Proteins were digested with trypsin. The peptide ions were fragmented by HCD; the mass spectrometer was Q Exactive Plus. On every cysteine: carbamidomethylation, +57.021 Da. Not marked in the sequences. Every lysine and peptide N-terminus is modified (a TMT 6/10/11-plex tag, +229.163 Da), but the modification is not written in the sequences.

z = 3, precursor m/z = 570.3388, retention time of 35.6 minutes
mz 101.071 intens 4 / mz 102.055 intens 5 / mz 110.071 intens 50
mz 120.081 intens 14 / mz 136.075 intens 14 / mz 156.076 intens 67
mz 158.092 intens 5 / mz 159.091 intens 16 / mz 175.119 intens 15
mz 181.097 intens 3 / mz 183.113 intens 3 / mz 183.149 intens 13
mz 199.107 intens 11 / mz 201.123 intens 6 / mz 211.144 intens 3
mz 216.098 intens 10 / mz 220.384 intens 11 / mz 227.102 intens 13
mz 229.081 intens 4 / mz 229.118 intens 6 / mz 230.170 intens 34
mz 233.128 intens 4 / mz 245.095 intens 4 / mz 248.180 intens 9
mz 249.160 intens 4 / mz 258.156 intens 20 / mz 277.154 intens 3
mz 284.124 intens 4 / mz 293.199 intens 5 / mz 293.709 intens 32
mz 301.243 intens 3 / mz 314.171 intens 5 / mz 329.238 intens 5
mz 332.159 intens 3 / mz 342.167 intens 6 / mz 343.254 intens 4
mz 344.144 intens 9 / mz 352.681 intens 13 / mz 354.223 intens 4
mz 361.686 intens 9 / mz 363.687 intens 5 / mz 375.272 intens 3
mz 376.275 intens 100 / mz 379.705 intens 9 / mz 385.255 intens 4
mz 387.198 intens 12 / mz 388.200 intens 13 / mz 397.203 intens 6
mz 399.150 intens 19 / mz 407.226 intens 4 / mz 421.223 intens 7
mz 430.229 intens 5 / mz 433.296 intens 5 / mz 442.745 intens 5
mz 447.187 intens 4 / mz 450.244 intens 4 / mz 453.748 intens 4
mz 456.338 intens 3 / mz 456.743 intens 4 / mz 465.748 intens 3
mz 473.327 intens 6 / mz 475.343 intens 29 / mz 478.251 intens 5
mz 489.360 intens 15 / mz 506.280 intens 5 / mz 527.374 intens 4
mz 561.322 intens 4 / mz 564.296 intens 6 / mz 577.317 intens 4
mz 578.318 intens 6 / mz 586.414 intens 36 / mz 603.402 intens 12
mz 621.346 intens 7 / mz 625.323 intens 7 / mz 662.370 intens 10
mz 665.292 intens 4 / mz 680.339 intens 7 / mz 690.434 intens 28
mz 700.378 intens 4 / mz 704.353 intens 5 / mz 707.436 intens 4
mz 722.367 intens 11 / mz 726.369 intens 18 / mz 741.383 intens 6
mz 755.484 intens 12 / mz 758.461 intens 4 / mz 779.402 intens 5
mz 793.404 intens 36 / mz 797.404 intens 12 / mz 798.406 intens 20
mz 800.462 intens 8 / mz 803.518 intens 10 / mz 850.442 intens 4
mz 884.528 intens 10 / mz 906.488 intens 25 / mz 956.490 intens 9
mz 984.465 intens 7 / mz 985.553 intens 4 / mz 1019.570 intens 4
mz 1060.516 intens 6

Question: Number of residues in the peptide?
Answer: 11 residues in total.

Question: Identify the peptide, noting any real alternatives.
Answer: NYNTAIISQVK (0.99)

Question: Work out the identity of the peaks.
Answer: immonium Q at 101.071; immonium Y at 136.075; whole tag at 230.170; y1 at 376.275; y2 at 475.343; y3 at 603.402; y4 at 690.434; b4-H2O at 704.353; b4 at 722.367; b5 at 793.404; y5 at 803.518; b6 at 906.488; b7 at 1019.570

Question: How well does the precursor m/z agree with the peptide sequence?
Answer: The calculated m/z is 570.3381, so the error is +1.2 ppm.

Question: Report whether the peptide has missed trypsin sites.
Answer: There are none.

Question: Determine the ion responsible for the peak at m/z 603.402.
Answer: m/z 603.402 is assigned as y3, that is, the last 3 residues (QVK), charge 1+.